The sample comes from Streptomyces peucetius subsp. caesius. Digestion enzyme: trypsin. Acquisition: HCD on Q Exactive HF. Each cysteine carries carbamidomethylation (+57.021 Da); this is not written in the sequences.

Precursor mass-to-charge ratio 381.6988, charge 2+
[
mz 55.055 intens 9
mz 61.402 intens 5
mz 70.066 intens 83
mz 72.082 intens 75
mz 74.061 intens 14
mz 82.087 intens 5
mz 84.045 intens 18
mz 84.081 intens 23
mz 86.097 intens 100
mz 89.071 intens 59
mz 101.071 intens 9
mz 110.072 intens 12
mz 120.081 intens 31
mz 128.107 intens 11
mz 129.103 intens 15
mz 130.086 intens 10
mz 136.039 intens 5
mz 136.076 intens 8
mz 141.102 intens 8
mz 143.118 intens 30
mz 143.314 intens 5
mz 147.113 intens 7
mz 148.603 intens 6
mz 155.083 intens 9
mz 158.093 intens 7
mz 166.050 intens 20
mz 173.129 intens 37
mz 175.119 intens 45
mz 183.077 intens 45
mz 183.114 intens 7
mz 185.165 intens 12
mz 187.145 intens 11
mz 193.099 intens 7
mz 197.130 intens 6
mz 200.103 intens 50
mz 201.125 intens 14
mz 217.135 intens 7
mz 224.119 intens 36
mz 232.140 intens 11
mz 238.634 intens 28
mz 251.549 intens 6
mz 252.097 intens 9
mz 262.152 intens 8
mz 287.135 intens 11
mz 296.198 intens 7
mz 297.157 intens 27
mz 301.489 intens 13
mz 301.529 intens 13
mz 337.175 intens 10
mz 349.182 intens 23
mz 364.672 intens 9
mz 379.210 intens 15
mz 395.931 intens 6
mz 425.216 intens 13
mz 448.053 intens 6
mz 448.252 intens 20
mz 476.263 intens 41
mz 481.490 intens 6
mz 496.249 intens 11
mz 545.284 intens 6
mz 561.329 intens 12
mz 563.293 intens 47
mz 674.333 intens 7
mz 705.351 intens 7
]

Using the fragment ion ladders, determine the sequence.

The neutral mass of the precursor (m/z 381.6988, 2+) is 761.383 Da.

The y series is read from the C-terminus and starts from water plus a proton (19.018):
y1 175.119: +156.101 = R
y2 232.140: +57.021 = G
y3 379.210: +147.070 = F
y4 476.263: +97.053 = P
y5 563.293: +87.030 = S
From the final y ion to the whole peptide (MH+): 199.10 = a mass that would fit A + Q

The b series goes from the N-terminus, and its starting value is a proton (1.007):
b2 200.103: +199.096 = a mass that would fit A + Q
b3 287.135: +87.032 = S

The steps fix {199.096}SPFGR, where a mass stands for residues that they leave open.

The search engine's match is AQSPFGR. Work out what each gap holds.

199.096: AQ, 199.096 by calculation
Peptide mass: 761.382 Da (calculated).

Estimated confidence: 99%
Peak assignments:
ion	m/z
y(1)+	175.119
y(2)+	232.140
y(3)+	379.210
y(4)+	476.263
y(4)++	238.634
y(5)+	563.293
b(2)+	200.103
b(3)+	287.135
y(1)-NH3+	158.093
y(5)-H2O+	545.284
y(6)-NH3+	674.333
y(6)-H2O++	337.175
b(2)-NH3+	183.077
imm(P)	70.066
imm(Q-NH3)	84.045
imm(Q)	101.071
imm(F)	120.081